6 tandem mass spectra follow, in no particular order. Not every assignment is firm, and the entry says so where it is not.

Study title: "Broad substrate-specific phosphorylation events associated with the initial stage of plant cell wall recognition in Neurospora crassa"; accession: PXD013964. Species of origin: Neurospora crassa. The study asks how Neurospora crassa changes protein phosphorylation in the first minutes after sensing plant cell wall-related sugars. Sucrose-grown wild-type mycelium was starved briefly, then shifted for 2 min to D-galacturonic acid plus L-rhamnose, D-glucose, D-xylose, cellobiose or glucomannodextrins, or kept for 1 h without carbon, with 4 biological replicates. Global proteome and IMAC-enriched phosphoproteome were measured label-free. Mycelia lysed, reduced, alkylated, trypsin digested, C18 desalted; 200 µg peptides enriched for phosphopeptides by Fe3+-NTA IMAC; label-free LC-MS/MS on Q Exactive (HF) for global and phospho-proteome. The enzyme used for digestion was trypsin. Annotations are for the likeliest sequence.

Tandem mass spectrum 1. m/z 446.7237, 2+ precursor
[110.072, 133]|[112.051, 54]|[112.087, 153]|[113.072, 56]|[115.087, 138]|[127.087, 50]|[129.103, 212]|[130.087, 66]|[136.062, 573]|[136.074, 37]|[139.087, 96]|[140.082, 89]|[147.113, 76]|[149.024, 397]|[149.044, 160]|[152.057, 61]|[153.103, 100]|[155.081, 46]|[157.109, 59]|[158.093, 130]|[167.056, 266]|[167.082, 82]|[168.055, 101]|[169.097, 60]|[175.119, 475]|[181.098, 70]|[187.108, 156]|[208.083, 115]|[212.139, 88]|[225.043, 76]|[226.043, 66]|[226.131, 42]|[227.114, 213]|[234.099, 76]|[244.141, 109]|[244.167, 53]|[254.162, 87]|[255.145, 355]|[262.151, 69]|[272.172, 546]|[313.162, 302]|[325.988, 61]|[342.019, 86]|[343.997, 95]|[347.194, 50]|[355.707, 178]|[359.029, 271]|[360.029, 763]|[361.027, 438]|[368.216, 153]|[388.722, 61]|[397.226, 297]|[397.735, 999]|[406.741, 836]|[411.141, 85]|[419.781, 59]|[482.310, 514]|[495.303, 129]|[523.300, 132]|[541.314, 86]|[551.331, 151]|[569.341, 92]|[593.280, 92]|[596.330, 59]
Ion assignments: 175.12 = y1 +R | 272.17 = y2 +P | 482.31 = y4 +PL | 244.14 = b2 +SR | 411.14 = b3 +S(+79.97) | 157.11 = y1-18 | 158.09 = y1-17 | 254.16 = y2-18 | 255.15 = y2-17 | 551.33 = y5-98 | 226.13 = b2-18 | 227.11 = b2-17 | 313.16 = b3-98 | 523.30 = b5-98 | 262.15 = b5-98^2 | 397.74 = parent-98^2 | 112.09 = immonium R-17
Interpretation: SRS(+79.97)PLPR
Certainty: 0.99
Other candidates: none
PTMs: phosphorylation on S3; Chemical formula: C34H62N13O13P; Bonds covered: 4 of 6

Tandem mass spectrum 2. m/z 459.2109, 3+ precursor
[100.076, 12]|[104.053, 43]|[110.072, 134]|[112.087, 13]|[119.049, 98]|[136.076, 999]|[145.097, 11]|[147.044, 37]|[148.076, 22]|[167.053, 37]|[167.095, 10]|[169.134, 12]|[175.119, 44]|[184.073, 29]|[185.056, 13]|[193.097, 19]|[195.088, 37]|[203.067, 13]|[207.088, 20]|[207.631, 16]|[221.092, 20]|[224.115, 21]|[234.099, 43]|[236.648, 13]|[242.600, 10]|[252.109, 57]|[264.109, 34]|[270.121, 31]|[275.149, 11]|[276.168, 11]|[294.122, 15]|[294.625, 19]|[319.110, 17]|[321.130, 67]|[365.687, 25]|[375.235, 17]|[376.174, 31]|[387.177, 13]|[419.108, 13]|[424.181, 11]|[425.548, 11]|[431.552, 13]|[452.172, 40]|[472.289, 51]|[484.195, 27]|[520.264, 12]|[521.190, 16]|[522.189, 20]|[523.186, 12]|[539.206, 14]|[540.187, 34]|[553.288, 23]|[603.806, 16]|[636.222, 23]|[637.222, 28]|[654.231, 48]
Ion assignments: 175.12 = y1 +R | 276.17 = y2 +T | 375.24 = y3 +V | 472.29 = y4 +P | 236.65 = y4^2 | 553.29 = y9-98^2 | 603.81 = y10-98^2 | 145.10 = a2 | 104.05 = immonium M | 112.09 = immonium R-17 | 136.08 = immonium Y
Interpretation: ATNRYS(+79.97)MPVTR
Certainty: 0.90
Other candidates: none
PTMs: phosphorylation on S6; Chemical formula: C54H91N18O20PS; Bonds covered: 4 of 10

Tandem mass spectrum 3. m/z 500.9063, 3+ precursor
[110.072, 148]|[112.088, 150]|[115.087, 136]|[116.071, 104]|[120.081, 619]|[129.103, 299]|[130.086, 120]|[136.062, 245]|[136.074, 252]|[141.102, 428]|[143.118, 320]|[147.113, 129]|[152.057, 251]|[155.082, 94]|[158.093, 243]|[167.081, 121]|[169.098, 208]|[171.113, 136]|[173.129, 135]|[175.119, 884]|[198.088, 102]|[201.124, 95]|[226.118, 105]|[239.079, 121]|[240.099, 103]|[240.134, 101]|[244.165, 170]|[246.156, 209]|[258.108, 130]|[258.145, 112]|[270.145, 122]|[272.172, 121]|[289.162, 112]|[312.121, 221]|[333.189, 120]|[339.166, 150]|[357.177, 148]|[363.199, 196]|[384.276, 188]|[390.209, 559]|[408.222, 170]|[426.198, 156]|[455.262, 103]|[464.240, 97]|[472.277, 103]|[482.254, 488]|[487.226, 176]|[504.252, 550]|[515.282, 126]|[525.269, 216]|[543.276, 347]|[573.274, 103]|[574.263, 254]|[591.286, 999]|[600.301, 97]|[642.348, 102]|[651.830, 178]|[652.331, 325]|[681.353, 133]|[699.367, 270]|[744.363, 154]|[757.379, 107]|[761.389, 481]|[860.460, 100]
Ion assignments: 175.12 = y1 +R | 246.16 = y2 +A | 333.19 = y3 +S | 390.21 = y4 +G | 504.25 = y5 +N | 591.29 = y6 +S | 761.39 = y8 +GL | 860.46 = y9 +V | 158.09 = y1-17 | 487.23 = y5-17 | 573.27 = y6-18 | 574.26 = y6-17 | 744.36 = y8-17 | 169.10 = b2-98 | 270.15 = b3-98 | 357.18 = b4-98 | 543.28 = b6-98 | 642.35 = b7-98 | 699.37 = b8-98 | 239.08 = a2 | 143.12 = int GL-28 | 171.11 = int GL | 173.13 = int VT-28 | 201.12 = int VT | 240.13 = int GLS-18 | 258.15 = int GLS | 112.09 = immonium R-17
Interpretation: S(+79.97)VTSSVVGLSNGSAR
Certainty: 0.80
Other candidates: SVT(+79.97)SSVVGLSNGSAR - 0.10; SVTSS(+79.97)VVGLSNGSAR - 0.05; SVTS(+79.97)SVVGLSNGSAR - 0.05

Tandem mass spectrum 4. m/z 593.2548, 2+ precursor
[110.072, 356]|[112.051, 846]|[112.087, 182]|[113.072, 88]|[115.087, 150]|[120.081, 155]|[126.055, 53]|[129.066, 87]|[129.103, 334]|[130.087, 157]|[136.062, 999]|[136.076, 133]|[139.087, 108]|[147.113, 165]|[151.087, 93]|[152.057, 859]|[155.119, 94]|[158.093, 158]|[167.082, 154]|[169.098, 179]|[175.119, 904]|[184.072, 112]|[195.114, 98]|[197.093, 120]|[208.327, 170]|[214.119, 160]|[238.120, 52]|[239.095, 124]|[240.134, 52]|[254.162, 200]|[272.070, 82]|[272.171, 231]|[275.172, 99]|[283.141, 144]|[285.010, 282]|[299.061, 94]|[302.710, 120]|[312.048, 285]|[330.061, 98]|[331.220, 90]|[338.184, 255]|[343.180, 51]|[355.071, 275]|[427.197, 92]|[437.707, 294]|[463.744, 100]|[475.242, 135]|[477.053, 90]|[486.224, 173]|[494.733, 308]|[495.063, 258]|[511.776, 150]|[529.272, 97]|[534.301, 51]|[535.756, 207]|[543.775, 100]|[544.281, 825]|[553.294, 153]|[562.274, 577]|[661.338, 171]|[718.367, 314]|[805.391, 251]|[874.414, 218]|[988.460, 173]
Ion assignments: 175.12 = y1 +R | 338.18 = y2 +Y | 475.24 = y3 +H | 562.27 = y4 +S | 661.34 = y5 +V | 718.37 = y6 +G | 805.39 = y7 +S | 214.12 = b2 +VN | 158.09 = y1-17 | 874.41 = y8-98 | 437.71 = y8-98^2 | 988.46 = y9-98 | 494.73 = y9-98^2 | 197.09 = b2-17 | 283.14 = b3-98 | 427.20 = b5-98 | 110.07 = immonium H | 112.09 = immonium R-17 | 136.08 = immonium Y
Interpretation: VNS(+79.97)SGVSHYR
Certainty: 0.98
Other candidates: none
PTMs: phosphorylation on S3; Chemical formula: C46H73N16O19P; Bonds covered: 8 of 9

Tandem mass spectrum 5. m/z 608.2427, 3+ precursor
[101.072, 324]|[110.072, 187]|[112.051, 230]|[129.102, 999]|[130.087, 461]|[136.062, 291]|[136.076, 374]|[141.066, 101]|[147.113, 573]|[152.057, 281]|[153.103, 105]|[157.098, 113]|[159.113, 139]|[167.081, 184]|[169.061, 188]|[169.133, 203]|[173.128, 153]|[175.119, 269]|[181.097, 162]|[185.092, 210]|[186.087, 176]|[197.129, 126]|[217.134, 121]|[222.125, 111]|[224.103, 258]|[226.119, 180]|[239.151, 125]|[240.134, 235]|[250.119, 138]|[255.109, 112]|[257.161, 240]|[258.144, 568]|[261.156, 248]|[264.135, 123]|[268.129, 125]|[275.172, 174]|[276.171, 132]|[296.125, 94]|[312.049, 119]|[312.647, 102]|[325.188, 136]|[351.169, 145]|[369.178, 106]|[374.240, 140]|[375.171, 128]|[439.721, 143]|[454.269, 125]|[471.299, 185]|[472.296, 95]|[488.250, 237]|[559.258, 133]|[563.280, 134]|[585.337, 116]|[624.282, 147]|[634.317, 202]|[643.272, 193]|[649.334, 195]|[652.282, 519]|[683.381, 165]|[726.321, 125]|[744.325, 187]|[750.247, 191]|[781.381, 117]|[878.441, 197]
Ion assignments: 147.11 = y1 +K | 563.28 = y6 | 634.32 = y7 +A | 781.38 = y8 +F | 878.44 = y9 +P | 439.72 = y9^2 | 488.25 = y10^2 +P | 129.10 = y1-18 | 130.09 = y1-17
Interpretation: S(+79.97)RNNS(+79.97)EPPFASGANSK
Certainty: 0.90
Other candidates: none
PTMs: phosphorylation on S1 and phosphorylation on S5; Chemical formula: C68H109N23O32P2; Bonds covered: 6 of 15

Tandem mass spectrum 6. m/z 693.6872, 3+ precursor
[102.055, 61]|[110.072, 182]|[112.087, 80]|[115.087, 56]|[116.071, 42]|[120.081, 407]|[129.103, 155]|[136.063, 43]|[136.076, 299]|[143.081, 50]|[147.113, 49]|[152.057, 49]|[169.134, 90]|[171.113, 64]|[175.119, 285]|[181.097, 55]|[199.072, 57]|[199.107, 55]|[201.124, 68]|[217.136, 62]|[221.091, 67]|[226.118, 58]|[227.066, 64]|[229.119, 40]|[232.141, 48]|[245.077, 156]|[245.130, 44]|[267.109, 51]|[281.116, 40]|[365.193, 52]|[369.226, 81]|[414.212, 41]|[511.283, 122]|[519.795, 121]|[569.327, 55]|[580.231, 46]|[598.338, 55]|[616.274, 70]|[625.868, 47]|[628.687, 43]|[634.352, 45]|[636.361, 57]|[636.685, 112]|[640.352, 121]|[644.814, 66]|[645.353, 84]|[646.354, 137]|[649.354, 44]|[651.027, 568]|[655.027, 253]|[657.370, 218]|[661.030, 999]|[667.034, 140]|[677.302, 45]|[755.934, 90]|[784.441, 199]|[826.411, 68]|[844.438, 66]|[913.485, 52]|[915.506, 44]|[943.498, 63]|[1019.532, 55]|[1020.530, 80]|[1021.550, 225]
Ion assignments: 175.12 = y1 +R | 657.37 = y6 | 519.80 = y9^2 +PQR | 569.33 = y10^2 +V | 625.87 = y11^2 +L | 755.93 = y13^2 +PY | 784.44 = y14^2 +G | 1021.55 = y9-17 | 511.28 = y9-17^2 | 414.21 = b4-98 | 844.44 = b8-98 | 943.50 = b9-98 | 661.03 = parent-98^3 | 171.11 = int GL | 226.12 = int PQ | 112.09 = immonium R-17 | 136.08 = immonium Y
Interpretation: TS(+79.97)SRGPYLVPQRPGLNTR
Certainty: 0.40
Other candidates: TSS(+79.97)RGPYLVPQRPGLNTR - 0.30; T(+79.97)SSRGPYLVPQRPGLNTR - 0.15